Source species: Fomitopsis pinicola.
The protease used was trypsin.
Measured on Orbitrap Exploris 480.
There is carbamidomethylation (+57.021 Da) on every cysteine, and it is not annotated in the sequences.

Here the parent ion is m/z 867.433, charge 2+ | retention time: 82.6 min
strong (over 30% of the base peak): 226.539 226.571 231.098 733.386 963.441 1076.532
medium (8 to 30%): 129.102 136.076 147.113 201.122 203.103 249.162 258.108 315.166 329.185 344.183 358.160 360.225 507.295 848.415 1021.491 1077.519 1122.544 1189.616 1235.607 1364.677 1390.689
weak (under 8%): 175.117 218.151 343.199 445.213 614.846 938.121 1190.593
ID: TELSNLLDDPEFAAAK - 0.99
PTMs: none | Elemental formula: C76H120N18O28 | Bond coverage: 11 of 15 | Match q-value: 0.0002 | Protein: Pyruvate decarboxylase (FOMPIDRAFT_1025354, S8DTF3) | Position in protein: 537-552 | Observed mass: 1732.851 Da | Order not shown by the fragments: T1-E2, S4-N5, P10-E11
Peak identities: 129.10 (y1-H2O) | 147.11 (y1) | 201.12 (y2-NH3) | 203.10 (a2) | 218.15 (y2) | 231.10 (b2) | 315.17 (internal LSN) | 343.20 (y4-NH3) | 344.18 (b3) | 360.23 (y4) | 507.30 (y5) | 733.39 (y7) | 848.42 (y8) | 963.44 (y9) | 1076.53 (y10) | 1189.62 (y11) | 1390.69 (y13)